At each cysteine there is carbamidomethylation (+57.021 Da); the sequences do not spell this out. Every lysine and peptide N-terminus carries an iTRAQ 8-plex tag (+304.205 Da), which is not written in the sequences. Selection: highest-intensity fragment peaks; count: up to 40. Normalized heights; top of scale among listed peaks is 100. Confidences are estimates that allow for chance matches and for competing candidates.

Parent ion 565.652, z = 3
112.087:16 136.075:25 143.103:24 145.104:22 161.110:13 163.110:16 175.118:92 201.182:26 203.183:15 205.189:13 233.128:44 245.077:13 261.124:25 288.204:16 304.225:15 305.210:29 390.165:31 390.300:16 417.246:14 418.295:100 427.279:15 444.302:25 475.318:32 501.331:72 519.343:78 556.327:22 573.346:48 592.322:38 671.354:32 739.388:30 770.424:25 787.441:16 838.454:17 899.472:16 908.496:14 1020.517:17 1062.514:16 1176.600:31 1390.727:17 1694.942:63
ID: LTPYEVDELRR (0.99)
Formula: C68[13C]7H123N20[15N]O23; Monoisotopic mass: 1693.9306 Da; Intensity explained: 65%; Backbone bonds with an ion: 6 of 10; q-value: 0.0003; From protein: RNA helicase (DDX17, A0ABI7YED6); Protein's organism: Felis catus; Order taken from the database: P3-E5, V6-D7, L9-R10
Fragment annotation: y1 (175.118) | y3 (444.302) | y4 (573.346) | y6 (787.441) | y9 (1176.600) | b1 (418.295) | b2 (519.343) | b5 (908.496) | y3-NH3 (427.279) | y8-NH3 (1062.514) | b2-H2O (501.331) | a1 (390.300) | precursor (1694.942) | internal-PY-CO (233.128) | internal-DE (245.077) | internal-PY (261.124) | internal-PYE (390.165) | immonium R-NH3 (112.087) | immonium Y (136.075) | tag ion (305.210)

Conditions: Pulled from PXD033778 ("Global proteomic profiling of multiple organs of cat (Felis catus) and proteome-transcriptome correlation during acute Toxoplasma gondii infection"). Sample from Felis catus. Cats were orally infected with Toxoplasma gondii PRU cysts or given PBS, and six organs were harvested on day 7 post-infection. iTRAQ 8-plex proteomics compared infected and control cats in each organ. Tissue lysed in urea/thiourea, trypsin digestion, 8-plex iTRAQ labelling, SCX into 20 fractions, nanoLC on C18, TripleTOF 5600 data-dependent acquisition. Sample conditions: time: 7 days post-infection. The peptides come from proteins digested with trypsin. The peptides were measured on TripleTOF 5600.